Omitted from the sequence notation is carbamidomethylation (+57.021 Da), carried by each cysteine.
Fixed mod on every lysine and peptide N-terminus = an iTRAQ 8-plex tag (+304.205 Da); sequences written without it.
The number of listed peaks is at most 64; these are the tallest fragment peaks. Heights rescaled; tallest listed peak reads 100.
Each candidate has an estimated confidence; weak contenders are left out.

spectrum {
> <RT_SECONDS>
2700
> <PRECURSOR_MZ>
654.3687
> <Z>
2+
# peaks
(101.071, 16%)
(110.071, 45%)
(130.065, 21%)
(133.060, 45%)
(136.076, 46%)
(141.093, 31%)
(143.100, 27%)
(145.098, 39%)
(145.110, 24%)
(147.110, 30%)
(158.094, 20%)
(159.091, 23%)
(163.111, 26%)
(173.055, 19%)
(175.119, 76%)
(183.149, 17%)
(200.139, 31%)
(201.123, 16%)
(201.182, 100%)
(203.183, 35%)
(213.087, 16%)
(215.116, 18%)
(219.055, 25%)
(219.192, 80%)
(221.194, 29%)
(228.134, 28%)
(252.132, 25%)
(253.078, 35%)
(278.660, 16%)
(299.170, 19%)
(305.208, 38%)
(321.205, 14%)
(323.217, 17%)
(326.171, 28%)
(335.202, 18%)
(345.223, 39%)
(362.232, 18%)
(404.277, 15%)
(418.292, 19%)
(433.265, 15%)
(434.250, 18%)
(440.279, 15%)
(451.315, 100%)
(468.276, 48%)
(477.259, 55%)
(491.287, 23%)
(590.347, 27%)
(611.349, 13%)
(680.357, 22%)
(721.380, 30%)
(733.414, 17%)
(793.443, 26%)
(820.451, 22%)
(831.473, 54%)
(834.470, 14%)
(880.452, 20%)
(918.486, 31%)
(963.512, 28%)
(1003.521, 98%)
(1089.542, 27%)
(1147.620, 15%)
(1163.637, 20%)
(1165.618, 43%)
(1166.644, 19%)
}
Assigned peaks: 175.119 [y1]; 345.223 [y3]; 831.473 [y7]; 362.232 [b1]; 477.259 [b2]; 590.347 [b3]; 721.380 [b4]; 834.470 [b5]; 963.512 [b6]; 158.094 [y1-NH3]; 215.116 [y2-NH3]
Call: GDLMLEIGR
Estimated confidence: 99%
Modified residues: only the fixed ones | Chemical formula: C49[13C]7H98N15[15N]O17S | Explained intensity: 19% | Backbone bonds with an ion: 7 of 8 | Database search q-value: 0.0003

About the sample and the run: Sampled organism(s): Penaeus vannamei. Recorded for this sample: material: hepatopancreas; treatment: white spot syndrome virus infection; time: 12 h post infection. Protein cleavage by trypsin. MS instrument: Q Exactive HF.